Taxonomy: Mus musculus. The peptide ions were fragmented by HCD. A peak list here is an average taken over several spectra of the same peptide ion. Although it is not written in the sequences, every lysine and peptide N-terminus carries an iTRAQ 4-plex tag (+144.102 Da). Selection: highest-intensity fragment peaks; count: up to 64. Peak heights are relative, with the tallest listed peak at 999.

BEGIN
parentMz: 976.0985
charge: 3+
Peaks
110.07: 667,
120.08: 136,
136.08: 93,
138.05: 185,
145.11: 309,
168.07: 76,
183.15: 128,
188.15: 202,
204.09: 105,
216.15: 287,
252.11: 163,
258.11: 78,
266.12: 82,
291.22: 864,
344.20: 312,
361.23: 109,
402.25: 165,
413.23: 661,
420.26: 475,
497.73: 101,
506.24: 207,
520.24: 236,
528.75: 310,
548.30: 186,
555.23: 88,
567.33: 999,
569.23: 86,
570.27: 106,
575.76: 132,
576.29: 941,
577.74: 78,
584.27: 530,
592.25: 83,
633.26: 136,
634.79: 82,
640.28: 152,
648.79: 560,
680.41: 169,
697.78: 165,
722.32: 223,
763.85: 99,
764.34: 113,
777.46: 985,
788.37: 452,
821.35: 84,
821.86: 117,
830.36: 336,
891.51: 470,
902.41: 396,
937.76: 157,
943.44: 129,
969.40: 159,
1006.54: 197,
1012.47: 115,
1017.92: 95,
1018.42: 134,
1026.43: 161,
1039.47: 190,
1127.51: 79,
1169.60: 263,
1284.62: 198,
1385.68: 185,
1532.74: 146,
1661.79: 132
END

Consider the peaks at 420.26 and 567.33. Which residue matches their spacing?
Spacing 147.07 -> phenylalanine (F), residue mass 147.07.

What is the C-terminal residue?
It is lysine (K).

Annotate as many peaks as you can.
* 567.33 = y3
* 777.46 = y5
* 576.29 = b4-H3PO4
* 291.22 = y1
* 110.07 = H immonium
* 413.23 = b3-H3PO4
* 648.79 = b10-H3PO4 2+
* 584.27 = b9-H3PO4 2+
* 420.26 = y2
* 891.51 = y6
* 788.37 = b6-H3PO4
* 902.41 = b7-H3PO4
* 830.36 = b13-H3PO4 2+
* 344.20 = b2
* 145.11 = whole tag
* 216.15 = b1
* 1169.60 = y8
* 520.24 = b8-H3PO4 2+
* 722.32 = b11-H3PO4 2+
* 188.15 = a1
* 1284.62 = y9
* 1006.54 = y7
* 1039.47 = b8-H3PO4
* 1385.68 = y10
* 680.41 = y4
* 697.78 = b10 2+
* 402.25 = y2-H2O
* 252.11 = int NH
* 1026.43 = b16-H3PO4 2+
* 969.40 = b15-H3PO4 2+
* 1532.74 = y11
* 120.08 = F immonium
* 633.26 = b9 2+
* 1661.79 = y12
* 943.44 = precursor-H3PO4 3+
* 1012.47 = y15-NH3 2+
* 136.08 = Y immonium
* 569.23 = b8 2+
* 592.25 = int PDNHQ
* 266.12 = int HQ
* 258.11 = int QE

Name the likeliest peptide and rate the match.
AQS[Phospho]YPDNHQEFTDYDNPIFEK, 0.99

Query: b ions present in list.
b1, b2, b8, b9 and b10.

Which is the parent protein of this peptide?
Mitogen-activated protein kinase kinase kinase 2 (Map3k2, Q61083), residues 237 to 257.

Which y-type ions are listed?
y1, y2, y3, y4, y5, y6, y7, y8, y9, y10, y11 and y12.